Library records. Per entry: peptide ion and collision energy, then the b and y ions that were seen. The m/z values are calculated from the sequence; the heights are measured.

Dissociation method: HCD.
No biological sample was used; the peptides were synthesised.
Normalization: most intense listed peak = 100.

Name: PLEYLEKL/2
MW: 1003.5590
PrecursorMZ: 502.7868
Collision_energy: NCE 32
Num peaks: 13
132.102 30 y(1)
211.144 97 b(2)
260.197 93 y(2)
340.187 100 b(3)
389.239 42 y(3)
502.324 29 y(4)
503.250 56 b(4)
616.334 25 b(5)
665.387 44 y(5)
745.377 27 b(6)
794.429 89 y(6)
873.472 3 b(7)
907.513 65 y(7)

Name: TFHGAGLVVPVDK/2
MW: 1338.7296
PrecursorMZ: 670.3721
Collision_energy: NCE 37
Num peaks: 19
147.113 17 y(1)
249.123 2 b(2)
262.140 64 y(2)
361.208 10 y(3)
386.182 25 b(3)
443.204 8 b(4)
458.261 100 y(4)
490.272 2 b(10) 2+
514.241 8 b(5)
546.314 14 y(11) 2+
557.329 12 y(5)
571.262 12 b(6)
684.346 25 b(7)
783.415 26 b(8)
826.503 4 y(8)
882.483 11 b(9)
897.540 3 y(9)
954.562 10 y(10)
1091.621 2 y(11)

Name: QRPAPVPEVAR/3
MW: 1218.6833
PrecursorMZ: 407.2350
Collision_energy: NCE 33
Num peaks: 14
175.119 13 y(1)
227.132 4 b(4) 2+
246.156 4 y(2)
275.658 34 b(5) 2+
285.167 6 b(2)
286.164 32 y(5) 2+
345.224 21 y(3)
382.220 3 b(3)
453.257 100 b(4)
474.267 29 y(4)
550.310 2 b(5)
571.320 90 y(5)
649.378 17 b(6)
670.388 2 y(6)